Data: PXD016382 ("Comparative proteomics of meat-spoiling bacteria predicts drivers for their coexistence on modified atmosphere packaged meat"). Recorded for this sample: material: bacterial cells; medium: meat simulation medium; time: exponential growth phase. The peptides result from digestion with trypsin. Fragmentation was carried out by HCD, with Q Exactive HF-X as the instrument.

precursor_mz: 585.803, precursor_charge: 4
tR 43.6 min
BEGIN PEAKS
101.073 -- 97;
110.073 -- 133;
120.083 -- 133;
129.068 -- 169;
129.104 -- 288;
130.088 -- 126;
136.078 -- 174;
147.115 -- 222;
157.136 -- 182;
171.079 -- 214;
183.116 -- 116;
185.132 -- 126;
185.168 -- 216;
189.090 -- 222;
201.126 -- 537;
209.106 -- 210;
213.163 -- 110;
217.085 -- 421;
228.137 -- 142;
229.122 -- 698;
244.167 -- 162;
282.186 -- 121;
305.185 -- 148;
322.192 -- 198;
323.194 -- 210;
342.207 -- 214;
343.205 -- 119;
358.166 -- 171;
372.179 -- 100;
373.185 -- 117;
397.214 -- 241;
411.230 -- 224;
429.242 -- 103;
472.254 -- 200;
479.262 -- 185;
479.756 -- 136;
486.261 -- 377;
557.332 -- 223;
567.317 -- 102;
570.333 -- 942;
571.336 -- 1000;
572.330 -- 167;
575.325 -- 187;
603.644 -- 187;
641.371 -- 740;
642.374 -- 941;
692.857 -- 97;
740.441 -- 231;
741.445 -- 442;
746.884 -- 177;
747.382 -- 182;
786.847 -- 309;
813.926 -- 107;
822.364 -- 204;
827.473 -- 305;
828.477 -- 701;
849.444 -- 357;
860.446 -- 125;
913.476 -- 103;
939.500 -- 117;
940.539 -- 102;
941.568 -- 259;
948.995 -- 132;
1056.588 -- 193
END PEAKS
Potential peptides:
* TDLNAQALEHMQKGEVEEAVK: good
Modifications: none
Calculated monoisotopic mass: 2339.1427 Da
Bond coverage: 8 of 20
Protein match: Putative tetratricopeptide repeat family protein (YrrB) (BTBSAS_110055, A0A2X0QDH7)
Position in protein: 2-22
Species: Brochothrix thermosphacta
Observed mass: 2339.183 Da
Residues whose order the peaks leave open: T1-D2, L3-N4, L8-E9, H10-K13, G14-V20
Annotated peaks: 147.115 y1; 860.446 y8; 692.857 y12(2+); 813.926 y14(2+); 849.444 y15(2+); 913.476 y16(2+); 948.995 y17(2+); 217.085 b2; 129.104 y1-H2O; 130.088 y1-NH3; 429.242 y4-NH3; 486.261 y9-NH3(2+); 189.090 a2; 101.073 immonium Q; 110.073 immonium H